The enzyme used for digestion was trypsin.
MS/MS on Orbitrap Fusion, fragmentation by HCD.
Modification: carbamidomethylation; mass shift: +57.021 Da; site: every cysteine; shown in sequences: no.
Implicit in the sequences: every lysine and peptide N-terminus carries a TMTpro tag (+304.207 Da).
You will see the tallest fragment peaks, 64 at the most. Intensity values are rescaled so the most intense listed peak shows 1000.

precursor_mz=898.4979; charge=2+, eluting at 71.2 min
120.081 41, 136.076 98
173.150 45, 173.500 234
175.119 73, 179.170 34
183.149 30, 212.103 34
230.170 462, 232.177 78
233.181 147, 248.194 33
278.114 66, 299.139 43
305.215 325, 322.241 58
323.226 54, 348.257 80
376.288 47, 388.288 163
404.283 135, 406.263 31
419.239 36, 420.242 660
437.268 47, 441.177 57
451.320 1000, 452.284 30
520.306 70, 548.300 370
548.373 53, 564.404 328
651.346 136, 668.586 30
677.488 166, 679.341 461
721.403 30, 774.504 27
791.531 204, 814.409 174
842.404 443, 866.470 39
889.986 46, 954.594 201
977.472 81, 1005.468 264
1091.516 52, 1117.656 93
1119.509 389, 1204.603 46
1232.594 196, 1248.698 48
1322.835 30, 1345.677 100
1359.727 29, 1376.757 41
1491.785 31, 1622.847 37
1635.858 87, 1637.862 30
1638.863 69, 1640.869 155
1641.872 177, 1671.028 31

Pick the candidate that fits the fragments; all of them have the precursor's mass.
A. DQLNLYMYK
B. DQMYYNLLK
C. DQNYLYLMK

B, peptide DQMYYNLLK. Number of matched b and y ions: 6 for A, 16 for B and 6 for C.

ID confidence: 99%
Ions assigned:
| m/z | ion |
|---|---|
| 451.320 | y(1) |
| 420.242 | b(1) |
| 679.341 | b(3) |
| 842.404 | b(4) |
| 1119.509 | b(6) |
| 548.300 | b(2) |
| 564.404 | y(2) |
| 305.215 | tag ion |
| 1005.468 | b(5) |
| 791.531 | y(4) |
| 954.594 | y(5) |
| 1232.594 | b(7) |
| 814.409 | a(4) |
| 677.488 | y(3) |
| 651.346 | a(3) |
| 1345.677 | b(8) |
| 136.076 | immonium Y |
| 1117.656 | y(6) |
| 977.472 | a(5) |
| 520.306 | a(2) |
| 278.114 | internal YN |
| 441.177 | internal YYN |
| 1091.516 | a(6) |
| 1248.698 | y(7) |
| 1204.603 | a(7) |
| 889.986 | precursor-NH3++ |
| 1376.757 | y(8) |
| 1359.727 | y(8)-NH3 |
| 774.504 | y(4)-NH3 |